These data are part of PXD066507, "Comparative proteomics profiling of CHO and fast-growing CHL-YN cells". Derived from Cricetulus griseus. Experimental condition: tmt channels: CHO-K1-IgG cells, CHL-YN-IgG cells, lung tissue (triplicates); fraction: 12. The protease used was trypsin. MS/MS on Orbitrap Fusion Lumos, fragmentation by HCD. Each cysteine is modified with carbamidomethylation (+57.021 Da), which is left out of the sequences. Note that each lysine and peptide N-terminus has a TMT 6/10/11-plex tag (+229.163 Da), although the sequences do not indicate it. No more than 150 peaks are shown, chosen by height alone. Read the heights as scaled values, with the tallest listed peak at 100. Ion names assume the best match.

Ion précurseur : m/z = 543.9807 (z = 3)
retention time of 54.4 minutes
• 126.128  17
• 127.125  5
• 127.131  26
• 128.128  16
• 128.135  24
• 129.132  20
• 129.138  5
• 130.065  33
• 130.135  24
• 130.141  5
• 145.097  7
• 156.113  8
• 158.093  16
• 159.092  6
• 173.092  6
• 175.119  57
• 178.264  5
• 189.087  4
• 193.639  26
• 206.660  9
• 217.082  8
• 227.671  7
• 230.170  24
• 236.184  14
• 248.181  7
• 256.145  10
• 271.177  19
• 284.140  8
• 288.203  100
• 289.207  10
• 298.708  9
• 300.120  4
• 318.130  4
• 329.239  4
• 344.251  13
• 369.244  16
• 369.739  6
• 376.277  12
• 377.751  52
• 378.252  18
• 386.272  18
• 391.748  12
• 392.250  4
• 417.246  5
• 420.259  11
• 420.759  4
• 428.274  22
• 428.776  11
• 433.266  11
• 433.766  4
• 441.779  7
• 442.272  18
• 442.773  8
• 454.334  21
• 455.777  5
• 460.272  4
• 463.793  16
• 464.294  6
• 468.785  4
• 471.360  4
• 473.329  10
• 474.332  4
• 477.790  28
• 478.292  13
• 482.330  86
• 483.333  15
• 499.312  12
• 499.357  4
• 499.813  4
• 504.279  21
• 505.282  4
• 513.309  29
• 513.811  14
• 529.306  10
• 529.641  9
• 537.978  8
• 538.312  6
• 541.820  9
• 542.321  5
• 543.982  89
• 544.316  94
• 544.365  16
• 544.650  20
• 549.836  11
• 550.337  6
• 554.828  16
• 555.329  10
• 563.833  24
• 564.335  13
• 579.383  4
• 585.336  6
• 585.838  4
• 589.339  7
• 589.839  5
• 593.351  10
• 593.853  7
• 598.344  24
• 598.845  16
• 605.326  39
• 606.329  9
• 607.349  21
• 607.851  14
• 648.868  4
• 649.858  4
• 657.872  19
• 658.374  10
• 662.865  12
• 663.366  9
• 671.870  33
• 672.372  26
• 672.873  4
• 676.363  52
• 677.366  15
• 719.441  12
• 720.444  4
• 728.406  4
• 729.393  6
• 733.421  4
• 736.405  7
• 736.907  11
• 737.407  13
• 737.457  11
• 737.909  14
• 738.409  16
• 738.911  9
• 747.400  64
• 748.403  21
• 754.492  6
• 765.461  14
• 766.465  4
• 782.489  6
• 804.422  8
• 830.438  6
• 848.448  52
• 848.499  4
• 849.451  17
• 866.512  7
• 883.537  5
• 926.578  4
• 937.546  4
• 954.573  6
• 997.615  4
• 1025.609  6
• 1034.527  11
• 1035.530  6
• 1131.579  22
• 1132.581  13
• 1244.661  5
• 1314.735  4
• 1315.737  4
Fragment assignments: y1 (175.12) | y2 (288.20) | y3 (417.25) | y4 (504.28) | y5 (605.33) | y6 (676.36) | y7 (747.40) | y8 (848.45) | y9 (1034.53) | y10 (1131.58) | y11 (1244.66) | b1 (386.27) | b1^2 (193.64) | b2 (499.36) | b3^2 (298.71) | b4 (782.49) | b4^2 (391.75) | b5 (883.54) | b5^2 (442.27) | b6 (954.57) | b6^2 (477.79) | b7 (1025.61) | b7^2 (513.31) | b8^2 (563.83) | b9^2 (607.35) | b10^2 (671.87) | b11^2 (728.41) | y1-NH3 (158.09) | y2-NH3 (271.18) | y7-H2O (729.39) | y8-H2O (830.44) | b2-NH3 (482.33) | b3-NH3 (579.38) | b4-NH3 (765.46) | b5-NH3 (866.51) | b5-H2O^2 (433.27) | b6-NH3 (937.55) | b6-H2O^2 (468.79) | b8-H2O^2 (554.83) | b9-H2O^2 (598.34) | b10-H2O^2 (662.87) | a2 (471.36) | a4 (754.49) | a6 (926.58) | a7 (997.62) | precursor-H2O^3 (537.98) | precursor^3 (543.98) | int TA-CO (145.10) | int TA (173.09) | int TS (189.09) | int SE (217.08) | int PW-CO (256.15) | int PW (284.14) | int TSE-H2O (300.12) | int TSE (318.13) | Imm-W (159.09) | intact tag (230.17) | tag reporter (126.13) | tag reporter (127.13) | tag reporter (127.13) | tag reporter (128.13) | tag reporter (128.14) | tag reporter (129.13) | tag reporter (129.14) | tag reporter (130.14) | tag reporter (130.14) | y2+i (289.21) | b4^2+i (392.25) | b5-H2O^2+i (433.77) | b5^2+i (442.77) | b6^2+i (478.29) | b2-NH3+i (483.33) | y4+i (505.28) | b7^2+i (513.81) | precursor-H2O^3+i (538.31) | precursor^3+i (544.32) | precursor^3+2i (544.65) | b8-H2O^2+i (555.33) | b8^2+i (564.34) | b9-H2O^2+i (598.85) | y5+i (606.33) | b9^2+i (607.85) | b10-H2O^2+i (663.37) | b10^2+i (672.37) | b10^2+2i (672.87) | y6+i (677.37) | y7+i (748.40) | b4-NH3+i (766.47) | y8+i (849.45) | y9+i (1035.53) | y10+i (1132.58)
Best match: RIPWTAATSELR 0.99
Modified residues: only the fixed ones
Molecular formula: C70[13C]4H121N20[15N]O20
Monoisotopic mass: 1628.9201 Da
Precursor mass error: +0.1 ppm
Intensity explained: 73%
From protein: SRA stem-loop-interacting RNA-binding protein, mitochondrial isoform X1 (Slirp, A0A9J7JPW5)
Protein positions: 25-36
Precursor neutral mass: 1628.920 Da
Stretches of unproven order: none